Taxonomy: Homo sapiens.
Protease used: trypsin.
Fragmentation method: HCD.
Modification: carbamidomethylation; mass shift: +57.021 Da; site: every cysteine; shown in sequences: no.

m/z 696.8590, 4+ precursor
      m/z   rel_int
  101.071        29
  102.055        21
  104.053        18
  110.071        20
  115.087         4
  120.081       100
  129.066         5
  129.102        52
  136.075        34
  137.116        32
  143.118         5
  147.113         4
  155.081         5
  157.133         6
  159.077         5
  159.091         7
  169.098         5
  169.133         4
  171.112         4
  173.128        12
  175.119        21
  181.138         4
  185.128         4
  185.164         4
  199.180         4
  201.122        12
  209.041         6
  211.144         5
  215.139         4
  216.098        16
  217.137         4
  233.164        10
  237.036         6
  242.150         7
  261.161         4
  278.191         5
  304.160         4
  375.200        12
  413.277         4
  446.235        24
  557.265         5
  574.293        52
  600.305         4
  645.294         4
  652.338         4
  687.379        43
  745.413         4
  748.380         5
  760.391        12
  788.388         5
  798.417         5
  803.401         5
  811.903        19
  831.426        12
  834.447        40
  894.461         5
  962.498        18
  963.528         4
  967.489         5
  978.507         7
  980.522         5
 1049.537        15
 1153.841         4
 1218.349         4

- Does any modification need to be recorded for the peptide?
  Negative.

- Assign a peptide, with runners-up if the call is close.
  * KIQASTMAFKQMEQISQFLQAAER | 99%

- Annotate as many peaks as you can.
  175.119  y1
304.160  y2
375.200  y3
446.235  y4
574.293  y5
687.379  y6
834.447  y7
962.498  y8
1049.537  y9
760.391  b7
831.426  b8
978.507  b9
811.903  b14²⁺
557.265  y5-NH3
803.401  b14-NH3²⁺
967.489  b17-NH3²⁺
159.077  internal AS
173.128  internal IS-CO
201.122  internal IS
216.098  internal SQ
233.164  internal FL-CO
242.150  internal IQ
261.161  internal FL
101.071  immonium Q
102.055  immonium E
104.053  immonium M
120.081  immonium F

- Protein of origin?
  Transgelin-2 (TAGLN2, P37802), residues 79 to 102.

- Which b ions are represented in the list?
  b7, b8, b9 and b14.

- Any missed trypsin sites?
  2 skipped, after K1 and K10.